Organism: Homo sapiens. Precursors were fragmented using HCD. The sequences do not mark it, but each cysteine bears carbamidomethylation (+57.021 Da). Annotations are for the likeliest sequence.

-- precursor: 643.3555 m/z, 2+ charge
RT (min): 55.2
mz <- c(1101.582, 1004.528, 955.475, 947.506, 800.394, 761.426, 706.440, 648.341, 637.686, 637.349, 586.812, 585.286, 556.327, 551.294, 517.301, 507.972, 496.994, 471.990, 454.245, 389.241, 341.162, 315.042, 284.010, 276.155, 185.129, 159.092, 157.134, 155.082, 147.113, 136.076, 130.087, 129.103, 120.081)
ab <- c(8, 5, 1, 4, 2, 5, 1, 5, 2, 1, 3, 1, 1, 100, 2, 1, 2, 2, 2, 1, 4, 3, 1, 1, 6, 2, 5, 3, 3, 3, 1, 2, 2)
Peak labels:
| m/z | ion |
|---|---|
| 147.11 | y1 |
| 276.16 | y2 |
| 389.24 | y3 |
| 517.30 | y4 |
| 648.34 | y5 |
| 761.43 | y6 |
| 947.51 | y7 |
| 1004.53 | y8 |
| 1101.58 | y9 |
| 551.29 | y9^2 |
| 586.81 | y10^2 |
| 185.13 | b2 |
| 129.10 | y1-18 |
| 130.09 | y1-17 |
| 157.13 | a2 |
| 155.08 | internal PG |
| 341.16 | internal PGW |
| 454.25 | internal PGWL |
| 585.29 | internal PGWLM |
| 159.09 | W immonium |
Sequences that fit:
  LAPGWLMQLEK [99%]
Mods: none
Formula: C60H96N14O15S
Calculated monoisotopic mass: 1284.6900 Da
Error: +5.0 ppm
Protein: Cytoplasmic dynein 1 heavy chain 1 (DYNC1H1, Q14204)
Species: Homo sapiens
Precursor neutral mass: 1284.696 Da